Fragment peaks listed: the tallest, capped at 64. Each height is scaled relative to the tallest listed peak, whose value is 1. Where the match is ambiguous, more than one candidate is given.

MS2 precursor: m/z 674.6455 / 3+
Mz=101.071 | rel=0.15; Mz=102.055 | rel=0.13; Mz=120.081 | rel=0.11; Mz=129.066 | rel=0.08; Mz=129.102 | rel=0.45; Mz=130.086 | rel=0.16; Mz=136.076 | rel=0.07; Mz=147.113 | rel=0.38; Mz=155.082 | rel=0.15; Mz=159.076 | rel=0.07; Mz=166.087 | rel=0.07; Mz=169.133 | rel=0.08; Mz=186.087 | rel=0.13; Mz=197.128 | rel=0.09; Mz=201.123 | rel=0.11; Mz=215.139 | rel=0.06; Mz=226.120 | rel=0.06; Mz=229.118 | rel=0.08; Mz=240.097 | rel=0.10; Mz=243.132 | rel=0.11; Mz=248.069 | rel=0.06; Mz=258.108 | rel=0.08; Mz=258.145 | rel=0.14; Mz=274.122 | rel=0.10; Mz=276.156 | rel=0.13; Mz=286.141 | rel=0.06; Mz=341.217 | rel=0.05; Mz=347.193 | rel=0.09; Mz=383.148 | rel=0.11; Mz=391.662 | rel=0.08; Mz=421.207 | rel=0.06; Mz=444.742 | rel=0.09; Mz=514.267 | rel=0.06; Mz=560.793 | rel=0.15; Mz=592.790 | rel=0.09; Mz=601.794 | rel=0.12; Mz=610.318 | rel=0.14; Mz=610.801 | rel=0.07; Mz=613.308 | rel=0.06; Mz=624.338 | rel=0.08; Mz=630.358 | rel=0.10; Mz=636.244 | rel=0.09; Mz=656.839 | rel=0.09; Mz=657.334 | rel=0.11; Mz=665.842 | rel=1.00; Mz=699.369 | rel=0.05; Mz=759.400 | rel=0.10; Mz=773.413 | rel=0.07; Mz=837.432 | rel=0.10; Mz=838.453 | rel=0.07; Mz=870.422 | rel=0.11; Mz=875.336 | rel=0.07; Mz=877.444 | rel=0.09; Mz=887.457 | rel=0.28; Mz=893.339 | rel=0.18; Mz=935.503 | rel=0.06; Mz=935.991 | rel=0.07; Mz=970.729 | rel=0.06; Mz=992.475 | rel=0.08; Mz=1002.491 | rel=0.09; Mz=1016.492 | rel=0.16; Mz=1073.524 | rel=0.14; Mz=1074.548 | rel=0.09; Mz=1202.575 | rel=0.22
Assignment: LC(cam)SQM(ox)EQLEQENQQLK
Certainty: 99%
Next best: none
PTMs: carbamidomethylation on C2 and oxidation on M5; Theoretical neutral mass: 2020.9194 Da; Explained intensity: 31%; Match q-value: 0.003; Stretches of unproven order: L1-C2, S3-M5, E6-Q7, N12-L15
Labelled peaks: 101.071 is imm. Q, 102.055 is imm. E, 129.102 is y1-H2O, 130.086 is y1-NH3, 147.113 is y1, 274.122 is b2, 630.358 is y5, 636.244 is b5, 759.400 is y6, 870.422 is y7-NH3, 875.336 is b7-H2O, 887.457 is y7, 893.339 is b7, 1016.492 is y8

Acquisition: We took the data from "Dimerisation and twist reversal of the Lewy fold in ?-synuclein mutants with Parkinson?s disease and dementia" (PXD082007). Organism(s): Homo sapiens. Conditions of this sample: material: brain; extract: sarkosyl-insoluble fraction; method: label-free LC-MS/MS, Q Exactive Plus. Proteolytic enzyme: trypsin. Fragmentation was done with HCD.